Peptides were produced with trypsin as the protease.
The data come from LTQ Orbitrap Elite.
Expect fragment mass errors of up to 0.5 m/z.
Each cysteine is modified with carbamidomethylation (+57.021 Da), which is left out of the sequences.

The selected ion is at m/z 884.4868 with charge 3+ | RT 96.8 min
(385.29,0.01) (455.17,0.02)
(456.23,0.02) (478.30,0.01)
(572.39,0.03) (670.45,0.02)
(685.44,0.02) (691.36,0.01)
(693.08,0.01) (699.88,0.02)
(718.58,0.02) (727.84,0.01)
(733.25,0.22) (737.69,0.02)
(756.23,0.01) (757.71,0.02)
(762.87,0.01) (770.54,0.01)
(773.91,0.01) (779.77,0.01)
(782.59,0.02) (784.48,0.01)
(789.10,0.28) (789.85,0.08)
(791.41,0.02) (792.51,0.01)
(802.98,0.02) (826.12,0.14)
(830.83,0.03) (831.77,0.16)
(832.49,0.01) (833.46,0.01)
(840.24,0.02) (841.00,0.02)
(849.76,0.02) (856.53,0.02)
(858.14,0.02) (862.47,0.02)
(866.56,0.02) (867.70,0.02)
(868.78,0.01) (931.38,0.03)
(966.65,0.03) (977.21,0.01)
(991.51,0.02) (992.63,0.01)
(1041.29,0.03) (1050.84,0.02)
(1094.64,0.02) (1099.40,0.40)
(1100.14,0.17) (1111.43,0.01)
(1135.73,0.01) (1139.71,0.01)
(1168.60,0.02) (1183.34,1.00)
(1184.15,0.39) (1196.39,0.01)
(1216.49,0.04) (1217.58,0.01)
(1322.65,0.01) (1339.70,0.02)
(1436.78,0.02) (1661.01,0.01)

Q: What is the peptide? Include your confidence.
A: SAQPAPPAAAEPPKPFPAAAVLPTGAAR
Probability: 98%

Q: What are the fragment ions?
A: y6 = 572.39 | y16^2 = 782.59 | y17^2 = 830.83 | y19^2 = 931.38 | y20^2 = 966.65 | y23^2 = 1099.40 | y23^3 = 733.25 | y25^2 = 1183.34 | y25^3 = 789.10 | b5 = 455.17 | b9 = 791.41 | y26-H2O^3 or y26-NH3^3 = 826.12 | b9 isotope = 792.51

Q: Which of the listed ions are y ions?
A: y6, y16, y17, y19, y20, y23 and y25.